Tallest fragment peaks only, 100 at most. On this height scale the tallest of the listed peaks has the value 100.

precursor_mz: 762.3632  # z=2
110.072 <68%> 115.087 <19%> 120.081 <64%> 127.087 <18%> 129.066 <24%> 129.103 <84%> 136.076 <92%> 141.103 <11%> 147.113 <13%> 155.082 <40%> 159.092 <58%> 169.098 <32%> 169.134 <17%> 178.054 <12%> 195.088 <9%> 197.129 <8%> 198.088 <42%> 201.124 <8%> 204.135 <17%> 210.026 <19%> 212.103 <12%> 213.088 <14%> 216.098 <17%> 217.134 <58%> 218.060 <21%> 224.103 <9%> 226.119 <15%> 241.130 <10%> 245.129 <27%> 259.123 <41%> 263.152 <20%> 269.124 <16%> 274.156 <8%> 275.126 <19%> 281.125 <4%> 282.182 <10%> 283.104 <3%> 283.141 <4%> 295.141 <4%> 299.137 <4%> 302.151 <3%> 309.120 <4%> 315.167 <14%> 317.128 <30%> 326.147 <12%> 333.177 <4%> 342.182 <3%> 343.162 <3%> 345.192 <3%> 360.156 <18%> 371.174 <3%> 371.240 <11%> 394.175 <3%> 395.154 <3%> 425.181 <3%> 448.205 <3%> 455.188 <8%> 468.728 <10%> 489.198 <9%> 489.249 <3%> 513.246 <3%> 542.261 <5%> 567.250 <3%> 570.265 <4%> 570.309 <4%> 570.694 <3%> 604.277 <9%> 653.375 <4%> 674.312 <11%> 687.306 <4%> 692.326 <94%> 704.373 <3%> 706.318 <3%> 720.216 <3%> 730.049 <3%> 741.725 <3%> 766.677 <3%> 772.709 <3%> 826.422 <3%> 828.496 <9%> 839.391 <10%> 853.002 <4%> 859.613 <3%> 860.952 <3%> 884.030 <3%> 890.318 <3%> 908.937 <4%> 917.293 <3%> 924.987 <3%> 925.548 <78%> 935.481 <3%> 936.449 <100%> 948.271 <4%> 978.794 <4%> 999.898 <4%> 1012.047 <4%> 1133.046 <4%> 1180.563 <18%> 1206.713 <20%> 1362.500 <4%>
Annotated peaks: y1 147.113, y2 204.135, y3 333.177, y4 448.205, y6 692.326, y7 839.391, y8 936.449, y8++ 468.728, y9++ 542.261, y10 1180.563, b2 129.066, b3 216.098, y1-H2O 129.103, y3-H2O 315.167, y6-H2O 674.312, b3-H2O 198.088, b4-H2O 269.124, b5-H2O 326.147, b7-H2O 570.265, AGP internal 226.119, GPF internal 302.151, PFP internal 342.182, PFD internal 360.156, PFDE internal 489.198, PFPF internal 489.249, PFPFD internal 604.277, immonium F 120.081
Top hit: AGSAGPFPFPFDEGK
ID confidence: 99%
PTMs: none
Calculated monoisotopic mass: 1522.7092 Da
Precursor mass error: +1.7 ppm
Cleavages seen: 11 of 14
Order not shown by the fragments: A1-G2, A4-G5, P10-F11

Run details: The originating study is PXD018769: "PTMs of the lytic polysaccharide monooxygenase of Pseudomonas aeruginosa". Organism of origin: Pseudomonas aeruginosa. Conditions of this sample: material: purified CbpD protein. Digestion protease: trypsin. Tandem mass spectra were obtained on Q Exactive.